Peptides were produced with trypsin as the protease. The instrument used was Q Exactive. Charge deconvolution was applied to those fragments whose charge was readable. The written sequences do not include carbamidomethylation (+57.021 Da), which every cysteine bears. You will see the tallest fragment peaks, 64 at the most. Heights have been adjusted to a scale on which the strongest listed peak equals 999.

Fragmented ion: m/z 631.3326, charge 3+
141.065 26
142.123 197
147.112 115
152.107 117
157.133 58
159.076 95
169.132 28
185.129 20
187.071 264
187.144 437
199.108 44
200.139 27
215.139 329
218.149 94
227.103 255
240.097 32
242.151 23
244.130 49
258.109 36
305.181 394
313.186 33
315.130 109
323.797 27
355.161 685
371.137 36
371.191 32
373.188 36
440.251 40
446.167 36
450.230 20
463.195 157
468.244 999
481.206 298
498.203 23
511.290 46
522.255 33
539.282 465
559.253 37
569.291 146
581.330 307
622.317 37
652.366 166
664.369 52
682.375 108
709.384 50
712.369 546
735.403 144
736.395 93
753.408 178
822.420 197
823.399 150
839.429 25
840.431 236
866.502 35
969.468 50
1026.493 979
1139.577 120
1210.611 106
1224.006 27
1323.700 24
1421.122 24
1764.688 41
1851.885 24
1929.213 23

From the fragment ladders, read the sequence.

Since the precursor at m/z 631.3326 has charge 3+, its neutral mass is 1890.976 Da.

The y ions, taken from the C-terminus, build up from water plus a proton (19.018):
y1 147.112: +128.094 = K
y2 218.149: +71.037 = A
y3 305.181: +87.032 = S
y4 468.244: +163.063 = Y
y5 581.330: +113.086 = L/I
y6 712.369: +131.039 = M
y7 840.431: +128.062 = Q
y8 969.468: +129.037 = E
y9 1026.493: +57.025 = G
y10 1139.577: +113.084 = L/I
y11 1210.611: +71.034 = A
y12 1323.700: +113.089 = L/I
The whole peptide (MH+) lies 568.28 above the last y ion, matching a stretch of undetermined residues

b series (read from the N-terminus; start 1.007, a proton):
b2 215.139: +214.132 = a gap that fits L/I + T (order open)
b? 569.291: +354.152 = a stretch of undetermined residues
b? 682.375: +113.084 = L/I
b? 753.408: +71.033 = A
b? 866.502: +113.094 = L/I

So far the sequence reads (214.132 Da)(354.152 Da)LALGEQMLYSAK, with masses in place of the unread parts. Leu and Ile weigh the same, so both are written L.

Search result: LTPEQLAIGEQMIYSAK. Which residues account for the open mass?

LT accounts for the 214.132 gap (calc. 214.132).
PEQ accounts for the 354.152 gap (calc. 354.154).
Total: 1890.976 Da calculated, 1890.976 Da from the precursor.

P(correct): 99%
Fragment assignments: y1 at 147.112 | y2 at 218.149 | y3 at 305.181 | y4 at 468.244 | y5 at 581.330 | y6 at 712.369 | y7 at 840.431 | y8 at 969.468 | y9 at 1026.493 | y10 at 1139.577 | y11 at 1210.611 | y12 at 1323.700 | y15++ at 839.429 | b2 at 215.139 | b5 at 569.291 | b6 at 682.375 | b7 at 753.408 | b8 at 866.502 | y2-H2O at 200.139 | y4-H2O at 450.230 | y7-H2O at 822.420 | y7-NH3 at 823.399 | b6-H2O at 664.369 | b7-H2O at 735.403 | a2 at 187.144 | internal SA-H2O at 141.065 | internal LA-CO at 157.133 | internal SA at 159.076 | internal LA at 185.129 | internal GE at 187.071 | internal TP at 199.108 | internal PE at 227.103 | internal EQ-H2O at 240.097 | internal QL at 242.151 | internal EQ at 258.109 | internal QLA at 313.186 | internal GEQ at 315.130 | internal PEQ at 355.161 | internal EQL at 371.191 | internal QMI at 373.188 | internal GEQM at 446.167 | internal PEQLA at 539.282 | internal PEQLAI at 652.366